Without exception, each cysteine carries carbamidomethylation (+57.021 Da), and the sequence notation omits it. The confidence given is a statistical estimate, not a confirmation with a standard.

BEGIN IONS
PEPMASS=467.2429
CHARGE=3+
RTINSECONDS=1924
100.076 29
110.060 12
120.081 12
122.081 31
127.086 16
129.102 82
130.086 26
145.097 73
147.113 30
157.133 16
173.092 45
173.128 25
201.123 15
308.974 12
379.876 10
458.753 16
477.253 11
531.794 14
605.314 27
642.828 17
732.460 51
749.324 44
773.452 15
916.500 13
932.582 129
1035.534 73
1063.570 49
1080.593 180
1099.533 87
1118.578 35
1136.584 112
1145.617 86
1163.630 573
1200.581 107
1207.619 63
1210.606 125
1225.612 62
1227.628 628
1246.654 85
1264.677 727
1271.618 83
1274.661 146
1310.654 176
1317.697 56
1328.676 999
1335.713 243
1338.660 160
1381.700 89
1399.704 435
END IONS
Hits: {"ATM(ox)FPRREFTK": 0.90}
PTMs: oxidation on M3
Calculated monoisotopic mass: 1398.7078 Da
Precursor mass error: -0.7 ppm
From protein: UBX domain-containing protein 4 (UBXN4, Q92575)
Position in protein: 363-373
Observed mass: 1398.707 Da
Stretches of unproven order: F4-T10
Identified fragments: y1 = 147.11; y8 = 1080.59; y9 = 1227.63; y10 = 1328.68; b2 = 173.09; y1-H2O = 129.10; y1-NH3 = 130.09; y7-NH3 = 916.50; y7-NH3 2+ = 458.75; y8-NH3 = 1063.57; y8-H2O 2+ = 531.79; y9-CH4SO = 1163.63; y9-NH3 = 1210.61; y9-H2O 2+ = 605.31; y10-CH4SO = 1264.68; y10-H2O = 1310.65; a2 = 145.10; prec = 1399.70; imm F = 120.08

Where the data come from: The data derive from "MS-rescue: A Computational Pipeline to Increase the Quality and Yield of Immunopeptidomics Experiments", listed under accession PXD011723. The analysed material came from Homo sapiens. The peptides under study were measured in the absence of a protease digestion step. Source instrument: Orbitrap Fusion Lumos.